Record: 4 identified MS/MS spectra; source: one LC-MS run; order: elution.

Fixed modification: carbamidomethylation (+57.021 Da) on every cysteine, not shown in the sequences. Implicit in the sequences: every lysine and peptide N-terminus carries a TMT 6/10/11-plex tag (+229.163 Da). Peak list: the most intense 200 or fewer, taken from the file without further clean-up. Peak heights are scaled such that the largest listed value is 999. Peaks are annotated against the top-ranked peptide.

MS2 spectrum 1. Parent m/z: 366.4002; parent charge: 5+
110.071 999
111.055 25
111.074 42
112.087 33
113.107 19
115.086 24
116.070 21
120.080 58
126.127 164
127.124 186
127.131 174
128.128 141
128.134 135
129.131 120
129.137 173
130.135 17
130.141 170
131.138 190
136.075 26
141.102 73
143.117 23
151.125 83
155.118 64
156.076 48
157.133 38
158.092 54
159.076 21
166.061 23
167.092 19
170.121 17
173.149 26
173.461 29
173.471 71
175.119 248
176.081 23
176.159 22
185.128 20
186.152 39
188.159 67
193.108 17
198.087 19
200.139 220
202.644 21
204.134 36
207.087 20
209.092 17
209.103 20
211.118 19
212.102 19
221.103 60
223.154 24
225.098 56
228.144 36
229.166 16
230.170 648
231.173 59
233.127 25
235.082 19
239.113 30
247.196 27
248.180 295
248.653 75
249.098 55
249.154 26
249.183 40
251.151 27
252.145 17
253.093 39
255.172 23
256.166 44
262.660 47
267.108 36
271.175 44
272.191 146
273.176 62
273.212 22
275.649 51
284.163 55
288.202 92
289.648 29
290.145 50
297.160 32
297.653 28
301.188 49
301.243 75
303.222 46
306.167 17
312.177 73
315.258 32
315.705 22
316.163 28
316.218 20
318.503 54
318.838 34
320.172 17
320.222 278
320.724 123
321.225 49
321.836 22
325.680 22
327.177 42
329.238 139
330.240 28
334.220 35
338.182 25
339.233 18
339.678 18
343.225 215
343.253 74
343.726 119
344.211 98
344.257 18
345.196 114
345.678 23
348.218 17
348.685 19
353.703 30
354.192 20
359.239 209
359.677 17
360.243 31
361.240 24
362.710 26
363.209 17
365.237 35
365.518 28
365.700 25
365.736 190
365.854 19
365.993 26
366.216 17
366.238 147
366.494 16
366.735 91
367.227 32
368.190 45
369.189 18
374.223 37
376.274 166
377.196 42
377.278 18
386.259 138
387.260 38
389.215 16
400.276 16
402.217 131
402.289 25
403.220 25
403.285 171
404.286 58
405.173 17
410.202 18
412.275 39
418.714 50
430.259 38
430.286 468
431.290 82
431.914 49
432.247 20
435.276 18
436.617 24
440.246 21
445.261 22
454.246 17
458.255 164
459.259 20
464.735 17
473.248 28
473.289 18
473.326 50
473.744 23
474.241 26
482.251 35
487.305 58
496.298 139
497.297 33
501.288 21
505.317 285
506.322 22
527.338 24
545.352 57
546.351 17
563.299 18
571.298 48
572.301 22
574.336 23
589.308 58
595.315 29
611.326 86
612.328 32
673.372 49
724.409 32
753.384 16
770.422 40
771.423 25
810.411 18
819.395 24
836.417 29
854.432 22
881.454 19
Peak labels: y1 175.119 | y2 288.202 | y3 359.239 | y4 496.298 | y4++ 248.653 | y5 611.326 | y5++ 306.167 | y6 724.409 | y6++ 362.710 | b1 344.211 | b2 458.255 | b3 595.315 | b4++ 348.685 | b5 753.384 | b5++ 377.196 | b6 854.432 | y1-NH3 158.092 | y2-NH3 271.175 | y5-NH3++ 297.653 | y6-NH3++ 354.192 | b2-H2O 440.246 | b3-NH3++ 289.648 | b4-H2O++ 339.678 | b5-H2O++ 368.190 | b6-H2O 836.417 | b6-H2O++ 418.714 | a1 316.218 | a2 430.259 | Imm-H 110.071 | Imm-R-NH3 112.087 | cleaved tag 230.170 | reporter ion 126.127 | reporter ion 127.124 | reporter ion 127.131 | reporter ion 128.128 | reporter ion 128.134 | reporter ion 129.131 | reporter ion 129.137 | reporter ion 130.135 | reporter ion 130.141 | reporter ion 131.138 | Imm-H iso1 111.074 | cleaved tag iso1 231.173 | y4++ iso1 249.154 | y3 iso1 360.243 | y6++ iso1 363.209 | b2 iso1 459.259 | y4 iso1 497.297 | y5 iso1 612.328
Matches:
* NNHTGTHILN[Deamidated]HALR (90%)
Source protein: Alanine--tRNA ligase (ALA1, G0SF58)
Protein positions: 743-756

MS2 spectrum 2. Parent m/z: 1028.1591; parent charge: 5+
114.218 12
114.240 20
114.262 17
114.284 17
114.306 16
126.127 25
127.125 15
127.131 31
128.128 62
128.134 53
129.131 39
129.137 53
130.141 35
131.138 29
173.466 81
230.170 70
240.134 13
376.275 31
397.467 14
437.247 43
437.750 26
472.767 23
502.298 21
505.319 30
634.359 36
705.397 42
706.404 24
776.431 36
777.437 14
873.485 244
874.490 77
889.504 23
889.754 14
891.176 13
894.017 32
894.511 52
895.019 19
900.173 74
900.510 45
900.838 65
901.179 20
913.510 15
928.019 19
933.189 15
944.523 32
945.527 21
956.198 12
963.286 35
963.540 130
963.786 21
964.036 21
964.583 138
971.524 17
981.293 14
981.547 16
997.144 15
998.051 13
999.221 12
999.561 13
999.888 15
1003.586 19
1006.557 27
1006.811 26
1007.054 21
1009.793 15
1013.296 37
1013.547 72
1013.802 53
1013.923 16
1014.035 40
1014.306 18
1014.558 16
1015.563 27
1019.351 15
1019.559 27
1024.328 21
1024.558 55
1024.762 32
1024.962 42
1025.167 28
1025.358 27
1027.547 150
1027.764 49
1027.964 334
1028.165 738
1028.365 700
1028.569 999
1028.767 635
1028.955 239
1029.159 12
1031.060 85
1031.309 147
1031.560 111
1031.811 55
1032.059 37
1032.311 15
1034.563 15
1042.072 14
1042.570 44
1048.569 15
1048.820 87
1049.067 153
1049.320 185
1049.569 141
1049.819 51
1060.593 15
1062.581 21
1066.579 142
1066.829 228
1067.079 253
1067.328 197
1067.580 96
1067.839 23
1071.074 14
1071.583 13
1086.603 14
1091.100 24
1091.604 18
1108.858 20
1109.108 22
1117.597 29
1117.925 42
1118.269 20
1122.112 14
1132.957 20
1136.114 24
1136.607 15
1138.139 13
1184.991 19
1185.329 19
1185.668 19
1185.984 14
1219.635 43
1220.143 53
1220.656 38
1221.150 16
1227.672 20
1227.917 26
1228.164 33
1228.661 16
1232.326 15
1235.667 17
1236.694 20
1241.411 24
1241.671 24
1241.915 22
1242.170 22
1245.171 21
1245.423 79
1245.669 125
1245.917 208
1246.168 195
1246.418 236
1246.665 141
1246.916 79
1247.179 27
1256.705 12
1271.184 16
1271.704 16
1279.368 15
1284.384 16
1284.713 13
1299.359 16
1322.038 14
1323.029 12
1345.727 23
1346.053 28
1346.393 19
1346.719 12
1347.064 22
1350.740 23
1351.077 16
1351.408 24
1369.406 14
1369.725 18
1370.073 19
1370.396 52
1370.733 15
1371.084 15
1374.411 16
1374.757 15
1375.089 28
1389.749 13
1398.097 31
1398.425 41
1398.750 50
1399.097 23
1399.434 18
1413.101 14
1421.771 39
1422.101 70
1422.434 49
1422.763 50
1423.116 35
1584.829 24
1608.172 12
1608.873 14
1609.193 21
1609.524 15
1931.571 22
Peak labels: y1 376.275 | y2 505.319 | y3 634.359 | y4 705.397 | y5 776.431 | y6 873.485 | y6++ 437.247 | y7 944.523 | y7++ 472.767 | y8 1015.563 | y9 1086.603 | y16++ 1006.557 | y20++ 1219.635 | y29+++ 1279.368 | b5 1003.586 | b5++ 502.298 | b10++ 894.017 | b13++ 1042.570 | b14++ 1071.074 | b17+++ 900.173 | b19+++ 956.198 | b20+++ 999.221 | b23+++ 1184.991 | b28+++ 1350.740 | b29+++ 1374.411 | b30+++ 1398.097 | b31+++ 1421.771 | y16-NH3++ 998.051 | b14-NH3++ 1062.581 | prec-NH3^5 1024.558 | prec^5 1027.964 | internal-AAP 240.134 | cleaved tag 230.170 | reporter ion 126.127 | reporter ion 127.125 | reporter ion 127.131 | reporter ion 128.128 | reporter ion 128.134 | reporter ion 129.131 | reporter ion 129.137 | reporter ion 130.141 | reporter ion 131.138 | y6++ iso1 437.750 | y4 iso1 706.404 | y5 iso1 777.437 | y6 iso1 874.490 | b10++ iso1 894.511 | b10++ iso2 895.019 | b17+++ iso1 900.510 | b17+++ iso2 900.838 | b17+++ iso3 901.179 | y7 iso1 945.527 | b20+++ iso1 999.561 | b20+++ iso2 999.888 | y16++ iso1 1007.054 | prec-NH3^5 iso1 1024.762 | prec-NH3^5 iso2 1024.962 | prec-NH3^5 iso3 1025.167 | prec^5 iso1 1028.165 | prec^5 iso2 1028.365 | prec^5 iso3 1028.569 | b14++ iso1 1071.583 | b23+++ iso1 1185.329 | b23+++ iso2 1185.668 | y20++ iso1 1220.143 | y20++ iso2 1220.656 | y20++ iso3 1221.150 | b28+++ iso1 1351.077 | b28+++ iso2 1351.408 | b29+++ iso1 1374.757 | b29+++ iso2 1375.089 | b30+++ iso1 1398.425 | b30+++ iso2 1398.750 | b31+++ iso1 1422.101 | b31+++ iso2 1422.434 | b31+++ iso3 1422.763
Matches:
* TEEGKPAEEKPAEGEAKPAEEAKPAEAEAAAPAAEEK with an M+1 precursor (90%)
Source protein: Meiotic expression up-regulated protein 6 PH domain-containing protein (CTHT_0073550, G0SHV9)
Protein positions: 523-559

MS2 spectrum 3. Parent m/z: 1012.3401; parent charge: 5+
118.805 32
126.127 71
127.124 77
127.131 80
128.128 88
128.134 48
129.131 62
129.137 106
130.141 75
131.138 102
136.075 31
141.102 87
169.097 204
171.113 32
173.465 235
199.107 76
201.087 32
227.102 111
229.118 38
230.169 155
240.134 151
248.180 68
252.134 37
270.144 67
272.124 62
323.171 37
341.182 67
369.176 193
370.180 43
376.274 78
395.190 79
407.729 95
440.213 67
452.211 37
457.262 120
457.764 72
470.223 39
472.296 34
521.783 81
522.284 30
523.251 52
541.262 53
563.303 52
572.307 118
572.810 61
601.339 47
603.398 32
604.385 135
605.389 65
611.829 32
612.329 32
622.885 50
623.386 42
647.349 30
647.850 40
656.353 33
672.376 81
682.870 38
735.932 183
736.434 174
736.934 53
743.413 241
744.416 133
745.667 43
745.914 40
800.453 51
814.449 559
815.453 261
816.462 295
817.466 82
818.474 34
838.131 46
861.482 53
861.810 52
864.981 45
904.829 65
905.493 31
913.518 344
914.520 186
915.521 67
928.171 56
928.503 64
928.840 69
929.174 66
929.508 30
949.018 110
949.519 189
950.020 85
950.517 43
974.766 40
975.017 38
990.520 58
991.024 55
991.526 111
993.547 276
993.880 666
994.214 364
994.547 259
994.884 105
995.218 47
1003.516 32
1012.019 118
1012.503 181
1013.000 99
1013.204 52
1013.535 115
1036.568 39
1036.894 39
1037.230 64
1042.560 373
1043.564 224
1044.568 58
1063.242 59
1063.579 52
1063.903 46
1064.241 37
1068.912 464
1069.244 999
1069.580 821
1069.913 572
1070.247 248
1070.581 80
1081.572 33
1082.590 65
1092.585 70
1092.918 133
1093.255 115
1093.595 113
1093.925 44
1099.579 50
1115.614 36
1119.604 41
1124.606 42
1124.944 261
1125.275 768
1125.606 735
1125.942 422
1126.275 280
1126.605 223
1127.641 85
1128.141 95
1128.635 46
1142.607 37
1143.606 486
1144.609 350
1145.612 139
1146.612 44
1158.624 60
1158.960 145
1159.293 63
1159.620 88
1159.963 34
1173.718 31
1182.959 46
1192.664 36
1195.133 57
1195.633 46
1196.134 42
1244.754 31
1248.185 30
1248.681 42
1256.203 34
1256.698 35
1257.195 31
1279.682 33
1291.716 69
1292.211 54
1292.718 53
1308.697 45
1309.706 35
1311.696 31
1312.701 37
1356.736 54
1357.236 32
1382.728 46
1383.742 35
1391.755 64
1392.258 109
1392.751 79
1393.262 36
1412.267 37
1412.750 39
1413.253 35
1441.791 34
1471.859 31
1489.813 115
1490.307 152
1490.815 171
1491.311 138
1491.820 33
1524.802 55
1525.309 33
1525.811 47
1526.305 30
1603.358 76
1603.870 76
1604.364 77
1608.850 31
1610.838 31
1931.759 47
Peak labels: y1 376.274 | y3 604.385 | y5 816.462 | y6 1173.718 | y7 1244.754 | y7++ 622.885 | y9++ 735.932 | y10++ 800.453 | y11++ 864.981 | y13++ 949.018 | y14++ 1127.641 | y16++ 1256.203 | y17++ 1291.716 | y17+++ 861.482 | y19++ 1391.755 | y19+++ 928.171 | y21++ 1489.813 | y21+++ 993.547 | y22+++ 1036.568 | y23+++ 1068.912 | y24+++ 1092.585 | y25+++ 1124.944 | y26+++ 1158.624 | b2 472.296 | b3 601.339 | b4 672.376 | b5 743.413 | b6 814.449 | b7 913.518 | b8 1042.560 | b9 1143.606 | b11 1311.696 | b12 1382.728 | a9 1115.614 | internal-PA-CO 141.102 | internal-PA 169.097 | internal-AV 171.113 | internal-TP 199.107 | internal-EA 201.087 | internal-PE 227.102 | internal-VE 229.118 | internal-PAA 240.134 | internal-TPA-H2O 252.134 | internal-TPA 270.144 | internal-EAA 272.124 | internal-TPAA 341.182 | internal-PAAE 369.176 | internal-PAPE 395.190 | internal-PAAEA 440.213 | internal-PAAEAT 541.262 | cleaved tag 230.169 | reporter ion 126.127 | reporter ion 127.124 | reporter ion 127.131 | reporter ion 128.128 | reporter ion 128.134 | reporter ion 129.131 | reporter ion 129.137 | reporter ion 130.141 | reporter ion 131.138 | internal-PAAE iso1 370.180 | y3 iso1 605.389 | y7++ iso1 623.386 | y9++ iso1 736.434 | y9++ iso2 736.934 | b5 iso1 744.416 | b6 iso1 815.453 | y5 iso1 817.466 | y5 iso2 818.474 | y17+++ iso1 861.810 | b7 iso1 914.520 | b7 iso2 915.521 | y19+++ iso1 928.503 | y19+++ iso2 928.840 | y19+++ iso3 929.174 | y13++ iso1 949.519 | y13++ iso2 950.020 | y13++ iso3 950.517 | y21+++ iso1 993.880 | y21+++ iso2 994.214 | y21+++ iso3 994.547 | y22+++ iso1 1036.894 | y22+++ iso2 1037.230 | b8 iso1 1043.564 | b8 iso2 1044.568 | y23+++ iso1 1069.244 | y23+++ iso2 1069.580 | y23+++ iso3 1069.913 | y24+++ iso1 1092.918 | y24+++ iso2 1093.255 | y24+++ iso3 1093.595 | y25+++ iso1 1125.275 | y25+++ iso2 1125.606 | y25+++ iso3 1125.942 | y14++ iso1 1128.141 | y14++ iso2 1128.635 | b9 iso1 1144.609 | b9 iso2 1145.612 | b9 iso3 1146.612 | y26+++ iso1 1158.960 | y26+++ iso2 1159.293 | y26+++ iso3 1159.620 | y16++ iso1 1256.698 | y16++ iso2 1257.195 | y17++ iso1 1292.211 | y17++ iso2 1292.718 | b11 iso1 1312.701 | b12 iso1 1383.742 | y19++ iso1 1392.258 | y19++ iso2 1392.751 | y19++ iso3 1393.262 | y21++ iso1 1490.307 | y21++ iso2 1490.815 | y21++ iso3 1491.311
Matches:
* LEEAAAVETPAAEATPAPEPVAEAQEKPAEEPEAKPDVEK with an M+2 precursor (99%)
Source protein: Uncharacterized protein (CTHT_0025970, G0S697)
Protein positions: 217-256

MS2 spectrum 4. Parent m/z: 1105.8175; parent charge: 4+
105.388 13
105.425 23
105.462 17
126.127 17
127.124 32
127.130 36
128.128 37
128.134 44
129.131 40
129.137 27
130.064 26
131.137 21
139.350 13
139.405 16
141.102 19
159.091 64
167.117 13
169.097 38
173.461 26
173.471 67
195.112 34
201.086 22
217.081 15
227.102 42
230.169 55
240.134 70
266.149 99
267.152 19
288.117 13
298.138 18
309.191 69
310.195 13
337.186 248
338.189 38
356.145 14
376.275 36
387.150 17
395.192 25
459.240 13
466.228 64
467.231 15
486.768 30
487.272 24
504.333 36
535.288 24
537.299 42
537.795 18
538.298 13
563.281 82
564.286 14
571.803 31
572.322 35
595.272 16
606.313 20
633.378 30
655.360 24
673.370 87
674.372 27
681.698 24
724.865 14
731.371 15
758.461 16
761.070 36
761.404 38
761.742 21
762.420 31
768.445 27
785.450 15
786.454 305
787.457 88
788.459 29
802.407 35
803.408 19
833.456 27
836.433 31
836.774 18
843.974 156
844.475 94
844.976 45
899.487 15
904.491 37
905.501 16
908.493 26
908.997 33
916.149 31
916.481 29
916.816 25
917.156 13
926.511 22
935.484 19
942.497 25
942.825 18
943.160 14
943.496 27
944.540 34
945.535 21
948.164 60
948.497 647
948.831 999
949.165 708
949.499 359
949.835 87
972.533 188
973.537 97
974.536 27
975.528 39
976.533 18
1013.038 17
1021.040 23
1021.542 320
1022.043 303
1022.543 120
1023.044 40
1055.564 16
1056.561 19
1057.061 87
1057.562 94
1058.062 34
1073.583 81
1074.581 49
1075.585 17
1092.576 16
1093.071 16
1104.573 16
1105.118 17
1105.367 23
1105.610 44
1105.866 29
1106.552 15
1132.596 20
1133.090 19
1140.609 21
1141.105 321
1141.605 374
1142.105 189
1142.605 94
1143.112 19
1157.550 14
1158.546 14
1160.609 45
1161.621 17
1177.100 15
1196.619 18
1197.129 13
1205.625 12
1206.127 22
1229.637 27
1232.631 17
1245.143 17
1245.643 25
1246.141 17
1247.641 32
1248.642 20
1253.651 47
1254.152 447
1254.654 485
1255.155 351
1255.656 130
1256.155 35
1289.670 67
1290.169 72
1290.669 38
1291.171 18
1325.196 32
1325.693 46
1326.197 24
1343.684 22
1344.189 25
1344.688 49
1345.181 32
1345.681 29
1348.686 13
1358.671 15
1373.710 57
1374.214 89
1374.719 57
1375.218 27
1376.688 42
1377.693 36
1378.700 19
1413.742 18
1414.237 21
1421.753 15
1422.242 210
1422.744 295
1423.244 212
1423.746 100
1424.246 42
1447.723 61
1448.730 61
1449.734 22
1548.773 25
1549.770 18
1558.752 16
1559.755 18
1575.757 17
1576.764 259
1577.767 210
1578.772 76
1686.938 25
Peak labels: y1 376.275 | y2 504.333 | y3 633.378 | y4 762.420 | y5 833.456 | y6 904.491 | y7 975.528 | y9 1232.631 | y11 1686.938 | y11++ 843.974 | y12++ 908.493 | y14++ 1021.542 | y15++ 1057.061 | y16++ 1092.576 | y17++ 1141.105 | y17+++ 761.070 | y18++ 1205.625 | y19++ 1254.152 | y19+++ 836.433 | y20++ 1289.670 | y21++ 1325.196 | y22++ 1373.710 | y22+++ 916.149 | y23++ 1422.242 | y23+++ 948.497 | b2 459.240 | b3 572.322 | b4 673.370 | b5 786.454 | b6 972.533 | b7 1073.583 | b8 1160.609 | b9 1247.641 | b10 1376.688 | b11 1447.723 | b12 1576.764 | y12-H2O++ 899.487 | y17-NH3++ 1132.596 | y18-H2O++ 1196.619 | y19-H2O++ 1245.143 | b4-H2O 655.360 | b5-H2O 768.445 | b7-H2O 1055.564 | b7-NH3 1056.561 | b9-H2O 1229.637 | b10-H2O 1358.671 | b12-H2O 1558.752 | a5 758.461 | a6 944.540 | a10 1348.686 | a12 1548.773 | internal-PA-CO 141.102 | internal-PP-CO 167.117 | internal-PA 169.097 | internal-PP 195.112 | internal-EA 201.086 | internal-SE 217.081 | internal-EP 227.102 | internal-PAA 240.134 | internal-PPA 266.149 | internal-SEA 288.117 | internal-AEP 298.138 | internal-PPAA 337.186 | internal-PEE 356.145 | internal-EEQ 387.150 | internal-AEPP 395.192 | internal-PAAPE 466.228 | internal-PPAAPE 563.281 | internal-PAAPEE 595.272 | Imm-W 159.091 | cleaved tag 230.169 | reporter ion 126.127 | reporter ion 127.124 | reporter ion 127.130 | reporter ion 128.128 | reporter ion 128.134 | reporter ion 129.131 | reporter ion 129.137 | reporter ion 131.137 | internal-PPA iso1 267.152 | internal-PPAA iso1 338.189 | internal-PAAPE iso1 467.231 | internal-PPAAPE iso1 564.286 | b4 iso1 674.372 | y17+++ iso1 761.404 | y17+++ iso2 761.742 | b5 iso1 787.457 | b5 iso2 788.459 | y19+++ iso1 836.774 | y11++ iso1 844.475 | y11++ iso2 844.976 | y6 iso1 905.501 | y12++ iso1 908.997 | y22+++ iso1 916.481 | y22+++ iso2 916.816 | y22+++ iso3 917.156 | a6 iso1 945.535 | y23+++ iso1 948.831 | y23+++ iso2 949.165 | y23+++ iso3 949.499 | b6 iso1 973.537 | b6 iso2 974.536 | y7 iso1 976.533 | y14++ iso1 1022.043 | y14++ iso2 1022.543 | y14++ iso3 1023.044 | y15++ iso1 1057.562 | y15++ iso2 1058.062 | b7 iso1 1074.581 | b7 iso2 1075.585 | y16++ iso1 1093.071 | y17-NH3++ iso1 1133.090 | y17++ iso1 1141.605 | y17++ iso2 1142.105 | y17++ iso3 1142.605 | b8 iso1 1161.621 | y18-H2O++ iso1 1197.129 | y18++ iso1 1206.127 | y19-H2O++ iso1 1245.643 | y19-H2O++ iso2 1246.141 | b9 iso1 1248.642 | y19++ iso1 1254.654 | y19++ iso2 1255.155 | y19++ iso3 1255.656 | y20++ iso1 1290.169 | y20++ iso2 1290.669 | y20++ iso3 1291.171 | y21++ iso1 1325.693 | y21++ iso2 1326.197 | y22++ iso1 1374.214 | y22++ iso2 1374.719 | y22++ iso3 1375.218 | b10 iso1 1377.693 | b10 iso2 1378.700 | y23++ iso1 1422.744 | y23++ iso2 1423.244 | y23++ iso3 1423.746 | b11 iso1 1448.730 | b11 iso2 1449.734 | a12 iso1 1549.770 | b12-H2O iso1 1559.755 | b12 iso1 1577.767 | b12 iso2 1578.772
Matches:
* DNLTLWTSSEAEPPAAPEPAAPEEPKQEAAAEEQK with an M+1 precursor (99%)
Source protein: Putative 14-3-3 protein (CTHT_0054410, G0SBQ5)
Protein positions: 204-238

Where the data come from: The sample analysed here came from Thermochaetoides thermophila. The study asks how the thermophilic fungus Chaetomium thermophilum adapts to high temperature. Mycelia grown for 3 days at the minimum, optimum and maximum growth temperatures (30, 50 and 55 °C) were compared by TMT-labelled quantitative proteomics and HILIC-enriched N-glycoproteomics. Digestion enzyme: trypsin. MS2 spectra: HCD, acquired on Q Exactive Plus.